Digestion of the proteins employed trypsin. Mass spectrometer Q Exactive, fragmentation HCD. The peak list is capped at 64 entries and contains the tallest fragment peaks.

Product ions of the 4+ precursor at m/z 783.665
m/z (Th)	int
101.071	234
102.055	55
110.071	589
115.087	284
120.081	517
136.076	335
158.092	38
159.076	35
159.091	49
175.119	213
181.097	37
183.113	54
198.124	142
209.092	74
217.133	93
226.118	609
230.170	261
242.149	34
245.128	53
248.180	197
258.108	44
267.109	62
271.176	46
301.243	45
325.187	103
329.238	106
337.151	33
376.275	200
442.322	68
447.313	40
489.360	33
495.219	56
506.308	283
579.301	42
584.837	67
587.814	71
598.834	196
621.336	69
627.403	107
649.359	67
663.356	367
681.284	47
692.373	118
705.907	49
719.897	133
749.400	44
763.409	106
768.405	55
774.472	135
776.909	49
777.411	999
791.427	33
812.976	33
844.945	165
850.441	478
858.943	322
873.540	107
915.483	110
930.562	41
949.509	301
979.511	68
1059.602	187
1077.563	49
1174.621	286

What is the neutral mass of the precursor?
Multiplying (m/z − 1.00728) by 4 gives a neutral mass of 3130.631 Da.

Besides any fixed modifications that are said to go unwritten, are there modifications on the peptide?
Affirmative: a TMT 6/10/11-plex tag on the N-terminus.

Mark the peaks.
175.119 is y1 +R, 506.308 is y4 +AFL, 621.336 is y5 +D, 692.373 is y6 +A, 763.409 is y7 +A, 850.441 is y8 +S, 949.509 is y9 +V, 1077.563 is y10 +Q, 1174.621 is y11 +P, 587.814 is y11 2+, 329.238 is b1 +[+229.1629]-V, 442.322 is b2 +L, 627.403 is b4 +GQ, 774.472 is b5 +F, 873.540 is b6 +V, 930.562 is b7 +G, 1059.602 is b8 +E, 598.834 is b9 2+ +H, 663.356 is b10 2+ +E, 719.897 is b11 2+ +L, 777.411 is b12 2+ +D, 858.943 is b13 2+ +Y, 915.483 is b14 2+ +L, 979.511 is b15 2+ +Q, 158.092 is y1-NH3, 271.176 is y2-NH3, 579.301 is y11-NH3 2+, 768.405 is b12-H2O 2+, 301.243 is a1, 159.076 is internal SA, 198.124 is internal QP-CO, 226.118 is internal QP, 242.149 is internal LQ, 258.108 is internal AAD, 267.109 is internal EH, 325.187 is internal PQV, 495.219 is internal HELD, 101.071 is Q immonium, 102.055 is E immonium, 110.071 is H immonium, 120.081 is F immonium, 136.076 is Y immonium, 230.170 is intact tag

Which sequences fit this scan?
[+229.1629]-VLGQFVGEHELDYLQPQVSAADAFLR (very high)

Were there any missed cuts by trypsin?
No site was missed.

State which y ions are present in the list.
y1, y4, y5, y6, y7, y8, y9, y10 and y11.

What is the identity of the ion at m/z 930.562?
m/z 930.562 is labelled b7, which refers to the first 7 residues (VLGQFVG), charge 1+.

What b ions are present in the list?
b1, b2, b4, b5, b6, b7, b8, b9, b10, b11, b12, b13, b14 and b15.